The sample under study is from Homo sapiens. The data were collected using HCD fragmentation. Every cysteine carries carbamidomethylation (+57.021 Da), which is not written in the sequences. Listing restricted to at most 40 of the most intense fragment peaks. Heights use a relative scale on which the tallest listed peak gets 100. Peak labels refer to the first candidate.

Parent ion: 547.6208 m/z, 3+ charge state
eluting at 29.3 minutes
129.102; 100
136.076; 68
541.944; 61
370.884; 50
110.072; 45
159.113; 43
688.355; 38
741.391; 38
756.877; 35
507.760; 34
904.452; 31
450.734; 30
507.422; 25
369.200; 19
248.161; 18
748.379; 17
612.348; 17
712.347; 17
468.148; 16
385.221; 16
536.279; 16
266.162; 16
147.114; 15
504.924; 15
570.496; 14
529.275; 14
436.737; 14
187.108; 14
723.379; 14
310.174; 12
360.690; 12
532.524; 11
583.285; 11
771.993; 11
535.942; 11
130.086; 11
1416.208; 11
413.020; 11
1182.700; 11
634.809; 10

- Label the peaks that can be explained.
  y(1) at 147.114, y(2) at 248.161, y(3) at 385.221, y(5) at 612.348, y(6) at 741.391, y(7) at 904.452, y(11)(2+) at 688.355, y(12)(2+) at 756.877, y(12)(3+) at 504.924, b(2) at 266.162, b(6)(2+) at 369.200, b(7)(2+) at 450.734, y(1)-H2O at 129.102, y(1)-NH3 at 130.086, y(6)-H2O at 723.379, b(6)-NH3(2+) at 360.690, p-NH3(3+) at 541.944, immonium H at 110.072, immonium Y at 136.076

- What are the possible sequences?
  {"KHKEDVYENLHTK": "99%"}